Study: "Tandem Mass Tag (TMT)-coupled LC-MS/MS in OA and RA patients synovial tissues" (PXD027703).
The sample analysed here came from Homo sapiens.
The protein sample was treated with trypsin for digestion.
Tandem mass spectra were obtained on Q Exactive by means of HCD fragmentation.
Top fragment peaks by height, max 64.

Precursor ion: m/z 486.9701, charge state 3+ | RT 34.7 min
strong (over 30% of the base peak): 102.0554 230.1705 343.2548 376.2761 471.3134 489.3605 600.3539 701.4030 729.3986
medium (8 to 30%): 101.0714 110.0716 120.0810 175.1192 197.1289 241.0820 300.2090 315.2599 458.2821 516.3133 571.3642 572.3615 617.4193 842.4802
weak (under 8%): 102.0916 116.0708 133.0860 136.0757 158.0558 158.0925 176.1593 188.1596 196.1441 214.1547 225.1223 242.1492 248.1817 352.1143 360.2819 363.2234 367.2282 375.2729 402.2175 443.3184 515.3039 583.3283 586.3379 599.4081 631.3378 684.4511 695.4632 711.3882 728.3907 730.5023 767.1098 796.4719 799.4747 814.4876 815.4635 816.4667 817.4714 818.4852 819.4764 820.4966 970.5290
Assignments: 376.2761: y1 +K[+229.1629], 489.3605: y2 +L, 617.4193: y3 +Q, 730.5023: y4 +I, 343.2548: b1 +[+229.1629]-L, 471.3134: b2 +Q, 600.3539: b3 +E, 729.3986: b4 +E, 842.4802: b5 +I, 599.4081: y3-H2O, 583.3283: b3-NH3, 711.3882: b4-H2O, 315.2599: a1, 443.3184: a2, 572.3615: a3, 701.4030: a4, 814.4876: a5, 214.1547: int. IQ-CO, 242.1492: int. IQ, 101.0714: Imm-Q, 102.0554: Imm-E, 230.1705: tag ion
ID: [+229.1629]-LQEEIQLK[+229.1629] - secure
Mods: a TMT 6/10/11-plex tag on the N-terminus and a TMT 6/10/11-plex tag on K8
Elemental formula: C60[13C]8H117N13[15N]2O19
Calculated mass: 1457.8859 Da
Explained intensity: 72%
Bond coverage: 7 of 7
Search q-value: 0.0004
Protein match: Desmin (DES, P17661)
Protein positions: 194-201
Measured neutral mass: 1457.888 Da
Residues the ladder does not order: none